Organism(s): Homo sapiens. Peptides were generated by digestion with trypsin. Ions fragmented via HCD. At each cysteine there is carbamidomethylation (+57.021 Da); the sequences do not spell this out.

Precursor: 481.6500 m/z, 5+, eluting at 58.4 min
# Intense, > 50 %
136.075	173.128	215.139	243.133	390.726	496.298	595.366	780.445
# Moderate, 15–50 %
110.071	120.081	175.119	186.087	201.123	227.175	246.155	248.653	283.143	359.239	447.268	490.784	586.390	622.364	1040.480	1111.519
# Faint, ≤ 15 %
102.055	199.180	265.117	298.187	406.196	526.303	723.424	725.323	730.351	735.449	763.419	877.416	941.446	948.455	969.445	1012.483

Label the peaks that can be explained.
y1 +R (175.119), y2 +A (246.155), y3 +L (359.239), y4 +H (496.298), y4(2+) (248.653), y5 +V (595.366), y5(2+) (298.187), y6 +Q (723.424), y7 +G (780.445), y7(2+) (390.726), y8(2+) +I (447.268), y9(2+) +S (490.784), y10(2+) +A (526.303), b2 +LE (243.133), b3 +Y (406.196), y7-NH3 (763.419), a2 (215.139), internal SI-CO (173.128), internal GQ (186.087), internal SI (201.123), immonium E (102.055), immonium H (110.071), immonium F (120.081), immonium Y (136.075)

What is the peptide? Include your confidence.
LEYFEERPFAAASIGQVHLAR
Confidence: 90%

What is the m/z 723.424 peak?
That peak, m/z 723.424, is y6: the last 6 residues (QVHLAR), charge 1+.

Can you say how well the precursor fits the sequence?
The calculated m/z comes out at 481.6540, for an error of -8.3 ppm.

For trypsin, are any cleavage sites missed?
None were missed.

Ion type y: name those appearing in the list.
y1, y2, y3, y4, y5, y6, y7, y8, y9 and y10.